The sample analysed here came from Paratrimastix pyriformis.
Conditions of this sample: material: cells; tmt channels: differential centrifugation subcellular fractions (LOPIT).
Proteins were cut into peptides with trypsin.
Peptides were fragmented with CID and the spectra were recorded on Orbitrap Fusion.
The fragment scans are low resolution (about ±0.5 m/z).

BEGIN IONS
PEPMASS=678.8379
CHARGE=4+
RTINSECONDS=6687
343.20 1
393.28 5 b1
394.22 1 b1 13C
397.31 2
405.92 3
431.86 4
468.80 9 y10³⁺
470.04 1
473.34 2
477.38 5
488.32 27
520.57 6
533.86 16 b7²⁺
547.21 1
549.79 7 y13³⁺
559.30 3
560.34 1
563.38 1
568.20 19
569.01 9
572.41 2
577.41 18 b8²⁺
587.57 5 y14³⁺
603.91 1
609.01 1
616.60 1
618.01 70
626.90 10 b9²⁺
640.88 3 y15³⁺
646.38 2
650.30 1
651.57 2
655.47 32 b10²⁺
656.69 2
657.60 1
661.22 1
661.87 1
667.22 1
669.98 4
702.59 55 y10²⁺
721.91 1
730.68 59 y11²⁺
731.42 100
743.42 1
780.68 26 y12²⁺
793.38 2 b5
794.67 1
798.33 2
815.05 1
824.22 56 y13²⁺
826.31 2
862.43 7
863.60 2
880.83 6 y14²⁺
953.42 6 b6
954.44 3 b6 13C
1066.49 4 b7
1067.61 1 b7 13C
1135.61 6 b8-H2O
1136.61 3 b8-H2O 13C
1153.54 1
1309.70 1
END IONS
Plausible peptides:
#1 [+229.1629]-YPGMDC[+57.0215]ISVGPYMTDVHSPK[+229.1629], 0.99
Mods: a TMT 6/10/11-plex tag on the N-terminus, carbamidomethylation on C6 and a TMT 6/10/11-plex tag on K20 | Formula: C114[13C]8H188N26[15N]2O35S3 | Calculated mass: 2711.3163 Da | Precursor mass error: +2.3 ppm | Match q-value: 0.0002 | From protein: Aminoacyl-histidine dipeptidase (PAPYR_4967, A0ABQ8UIW2) | Residues: 455-474 | Taxon: Paratrimastix pyriformis | Precursor neutral mass: 2711.322 Da | Order taken from the database: P2-D5, P11-K20